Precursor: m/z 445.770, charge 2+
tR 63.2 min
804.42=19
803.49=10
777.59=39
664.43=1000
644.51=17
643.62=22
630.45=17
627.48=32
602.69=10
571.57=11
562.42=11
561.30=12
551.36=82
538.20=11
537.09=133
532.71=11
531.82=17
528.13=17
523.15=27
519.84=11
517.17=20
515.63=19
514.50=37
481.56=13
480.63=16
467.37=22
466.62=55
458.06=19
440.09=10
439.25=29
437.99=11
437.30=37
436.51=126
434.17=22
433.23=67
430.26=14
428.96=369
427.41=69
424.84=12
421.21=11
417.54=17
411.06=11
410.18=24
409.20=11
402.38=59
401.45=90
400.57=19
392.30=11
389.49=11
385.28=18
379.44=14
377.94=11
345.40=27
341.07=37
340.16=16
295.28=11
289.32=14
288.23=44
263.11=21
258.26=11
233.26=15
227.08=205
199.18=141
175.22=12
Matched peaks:
- a2, 199.18
- b2, 227.08
- a4, 427.41
- y4, 436.51
- y5, 551.36
- y6, 664.43
- y7, 777.59
Proposed peptides: {"LLLDFAAK": "95%"}
Formula: C43H71N9O11
Explained intensity: 50%
Cleavages seen: 4 of 7
Residues the ladder does not order: F5-K8

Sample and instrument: Source organism: Bacteroides thetaiotaomicron. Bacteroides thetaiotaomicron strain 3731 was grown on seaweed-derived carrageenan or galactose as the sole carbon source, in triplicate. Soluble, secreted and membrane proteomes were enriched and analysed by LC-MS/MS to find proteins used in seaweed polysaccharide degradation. The sample: strain: 3731. Protease used: trypsin. Mass spectrometer LTQ Orbitrap Classic, fragmentation CID. Expect fragment mass errors of up to 0.5 m/z.